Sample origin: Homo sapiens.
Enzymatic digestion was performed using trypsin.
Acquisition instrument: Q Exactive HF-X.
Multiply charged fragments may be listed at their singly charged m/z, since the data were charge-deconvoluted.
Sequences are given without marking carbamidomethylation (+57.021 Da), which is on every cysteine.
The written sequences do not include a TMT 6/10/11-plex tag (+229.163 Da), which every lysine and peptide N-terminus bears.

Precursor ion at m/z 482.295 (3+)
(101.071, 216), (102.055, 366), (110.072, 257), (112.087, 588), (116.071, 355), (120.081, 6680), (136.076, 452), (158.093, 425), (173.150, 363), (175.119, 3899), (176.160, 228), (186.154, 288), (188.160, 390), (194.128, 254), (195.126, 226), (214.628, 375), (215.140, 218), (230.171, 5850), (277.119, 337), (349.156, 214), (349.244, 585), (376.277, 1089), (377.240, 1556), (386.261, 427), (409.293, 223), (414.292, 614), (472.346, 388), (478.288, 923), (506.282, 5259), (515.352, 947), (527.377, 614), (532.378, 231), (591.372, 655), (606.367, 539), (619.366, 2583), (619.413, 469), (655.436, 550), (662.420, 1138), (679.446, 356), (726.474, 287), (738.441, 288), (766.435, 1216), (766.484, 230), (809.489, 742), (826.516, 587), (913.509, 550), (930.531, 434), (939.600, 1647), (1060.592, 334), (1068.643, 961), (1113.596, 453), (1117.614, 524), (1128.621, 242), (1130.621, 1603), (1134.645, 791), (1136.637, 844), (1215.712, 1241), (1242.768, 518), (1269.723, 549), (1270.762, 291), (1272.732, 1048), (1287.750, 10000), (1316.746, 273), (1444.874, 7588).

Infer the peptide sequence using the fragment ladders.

The precursor at m/z 482.295 with charge 3+ has a neutral mass of 1443.863 Da.

y ladder as read from the C-terminus, with water plus a proton (19.018) as the base:
y1 175.119: +156.101 = R
y2 532.378: +357.259 = K(+229.16)
y3 679.446: +147.068 = F
y4 826.516: +147.070 = F
y5 939.600: +113.084 = L/I
y6 1068.643: +129.043 = E
Subtract the last y ion from the whole peptide (MH+): 376.23 = F with the terminal +229.16

In the b series, reading runs from the N-terminus and begins at a proton (1.007):
b1 377.240: +376.233 = F with the terminal +229.16
b2 506.282: +129.042 = E
b3 619.366: +113.084 = L/I
b4 766.435: +147.069 = F
b5 913.509: +147.074 = F
b6 1270.762: +357.253 = K(+229.16)
Going from the last b ion to the whole peptide (MH+ minus water): 156.10 = R

Answer: the peptide is FEIFFKR, with calculated mass 1443.864 Da. These steps cannot tell L from I.

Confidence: 99%
Marked peaks: parent (1444.874), immonium F (120.081), intact tag (230.171), b2 (506.282), y1 (175.119), b3 (619.366), y5 (939.600), b1 (377.240), b4 (766.435), y3-NH3 (662.420), y6 (1068.643), y2-NH3 (515.352), a2 (478.288), y4-NH3 (809.489), a3 (591.372), immonium R-NH3 (112.087), y4 (826.516), a1 (349.244), b5 (913.509), a6 (1242.768), y1-NH3 (158.093), immonium E (102.055), y3 (679.446), b6 (1270.762), a4 (738.441), y2 (532.378)